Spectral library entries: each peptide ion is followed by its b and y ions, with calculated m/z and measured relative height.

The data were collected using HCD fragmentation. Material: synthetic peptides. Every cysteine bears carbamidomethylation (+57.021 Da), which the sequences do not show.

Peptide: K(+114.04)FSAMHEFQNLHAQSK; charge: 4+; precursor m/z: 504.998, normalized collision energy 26
147.113	11 = y1+
234.145	8 = y2+
285.653	15 = y5++
342.195	6 = y6++
362.203	8 = y3+
390.214	9 = b2+
399.217	3 = y7++
408.695	10 = b6++
433.241	31 = y4+
446.890	24 = y11+++
463.246	4 = y8++
473.216	7 = b7++
477.246	32 = b3+
483.231	3 = b11+++
514.249	12 = y13+++
528.917	5 = b12+++
536.780	28 = y9++
543.260	100 = y14+++
546.750	3 = b8++
548.283	9 = b4+
570.299	45 = y5+
592.283	63 = y15+++
595.283	6 = b14+++
601.302	43 = y10++
610.779	11 = b9++
624.293	10 = b15+++
667.801	22 = b10++
669.831	28 = y11++
679.323	16 = b5+
683.383	6 = y6+
724.343	14 = b11++
770.870	5 = y13++
797.426	8 = y7+
814.386	15 = y14++
887.920	13 = y15++

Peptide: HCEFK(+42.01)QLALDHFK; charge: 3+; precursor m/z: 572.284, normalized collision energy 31
147.113	20 = y1+
294.181	22 = y2+
298.097	30 = b2+
365.698	7 = y6++
372.660	45 = b5++
422.240	8 = y7++
427.139	8 = b3+
431.240	28 = y3+
436.690	7 = b6++
493.232	8 = b7++
546.267	23 = y4+
574.208	31 = b4+
659.351	52 = y5+
730.388	100 = y6+
744.313	55 = b5+
843.472	57 = y7+
872.372	64 = b6+
985.456	7 = b7+

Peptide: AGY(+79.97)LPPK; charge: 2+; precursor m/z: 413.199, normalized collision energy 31
129.066	8 = b2+
147.113	30 = y1+
244.166	40 = y2+
341.218	100 = y3+
372.096	63 = b3+
377.680	3 = y6++
454.302	9 = y4+
485.180	23 = b4+
582.232	5 = b5+
697.332	7 = y5+
754.354	22 = y6+

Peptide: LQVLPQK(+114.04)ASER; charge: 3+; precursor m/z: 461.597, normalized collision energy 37
175.119	29 = y1+
242.150	71 = b2+
304.162	6 = y2+
341.218	36 = b3+
352.688	2 = y5++
391.194	35 = y3+
416.717	3 = y6++
454.302	5 = b4+
462.231	79 = y4+
465.244	100 = y7++
521.786	4 = y8++
704.369	48 = y5+
832.427	30 = y6+
929.480	75 = y7+
1042.564	8 = y8+